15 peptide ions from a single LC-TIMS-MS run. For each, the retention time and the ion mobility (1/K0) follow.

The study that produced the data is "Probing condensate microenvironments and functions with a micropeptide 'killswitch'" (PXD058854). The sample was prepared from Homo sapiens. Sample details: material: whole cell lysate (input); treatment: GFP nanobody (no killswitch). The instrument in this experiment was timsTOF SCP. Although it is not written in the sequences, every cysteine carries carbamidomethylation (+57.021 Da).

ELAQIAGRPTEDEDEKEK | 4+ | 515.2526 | 17.4 min | 0.841
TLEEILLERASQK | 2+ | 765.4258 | 39.3 min | 1.065
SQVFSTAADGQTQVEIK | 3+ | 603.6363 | 30.6 min | 0.894
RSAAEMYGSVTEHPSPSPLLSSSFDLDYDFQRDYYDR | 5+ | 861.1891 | 48.2 min | 1.072
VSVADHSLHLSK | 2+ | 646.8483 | 19.8 min | 1.012
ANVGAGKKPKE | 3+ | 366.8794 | 10.2 min | 0.690
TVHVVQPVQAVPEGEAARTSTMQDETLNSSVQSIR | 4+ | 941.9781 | 36.1 min | 1.146
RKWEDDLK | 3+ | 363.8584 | 15.2 min | 0.703
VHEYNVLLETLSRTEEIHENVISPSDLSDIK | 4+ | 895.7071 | 52.7 min | 1.056
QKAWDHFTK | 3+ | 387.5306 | 13.7 min | 0.715
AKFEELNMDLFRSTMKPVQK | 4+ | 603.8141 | 40.9 min | 0.882
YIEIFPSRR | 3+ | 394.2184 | 31.6 min | 0.726
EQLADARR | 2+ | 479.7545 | 11.1 min | 0.845
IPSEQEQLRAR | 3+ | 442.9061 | 15.5 min | 0.735
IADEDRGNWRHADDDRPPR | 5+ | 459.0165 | 13.8 min | 0.760